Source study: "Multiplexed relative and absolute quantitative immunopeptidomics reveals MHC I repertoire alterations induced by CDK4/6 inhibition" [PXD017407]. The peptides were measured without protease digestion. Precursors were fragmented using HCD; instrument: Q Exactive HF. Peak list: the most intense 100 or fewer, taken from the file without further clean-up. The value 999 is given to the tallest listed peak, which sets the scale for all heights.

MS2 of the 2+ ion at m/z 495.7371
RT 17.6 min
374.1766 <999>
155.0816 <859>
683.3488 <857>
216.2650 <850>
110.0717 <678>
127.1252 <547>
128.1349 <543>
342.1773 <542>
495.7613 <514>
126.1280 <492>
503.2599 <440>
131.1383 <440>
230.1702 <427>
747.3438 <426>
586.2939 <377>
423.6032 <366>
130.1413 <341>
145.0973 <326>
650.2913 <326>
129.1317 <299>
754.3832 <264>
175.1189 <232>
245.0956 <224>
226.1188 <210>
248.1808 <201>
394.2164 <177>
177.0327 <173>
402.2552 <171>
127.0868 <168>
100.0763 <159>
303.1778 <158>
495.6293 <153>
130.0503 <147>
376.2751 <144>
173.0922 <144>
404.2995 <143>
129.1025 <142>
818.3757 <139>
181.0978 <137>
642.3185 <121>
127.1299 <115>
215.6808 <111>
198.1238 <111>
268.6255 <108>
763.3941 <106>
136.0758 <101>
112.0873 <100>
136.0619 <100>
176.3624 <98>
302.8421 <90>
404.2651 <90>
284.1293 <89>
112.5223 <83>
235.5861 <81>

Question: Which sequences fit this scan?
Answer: ATAPM(ox)AEQR (prob. 99%)

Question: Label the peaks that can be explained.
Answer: y1 (175.1189) | y2 (303.1778) | y4 (503.2599) | y5 (650.2913) | y6 (747.3438) | y6 2+ (374.1766) | y7 (818.3757) | b2 (173.0922) | y5-CH4SO (586.2939) | y6-CH4SO (683.3488) | y6-CH4SO 2+ (342.1773) | y7-CH4SO (754.3832) | b2-H2O (155.0816) | b3-H2O (226.1188) | a2 (145.0973) | imm R-NH3 (112.0873)

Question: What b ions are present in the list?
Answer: b2.

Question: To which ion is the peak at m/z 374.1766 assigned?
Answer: The m/z 374.1766 peak is y6 2+, meaning the last 6 residues (PMAEQR), charge 2+.

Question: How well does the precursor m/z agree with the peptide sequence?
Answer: Theoretical m/z = 495.7373, thus error = -0.4 ppm.

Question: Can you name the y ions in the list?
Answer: y1, y2, y4, y5, y6 and y7.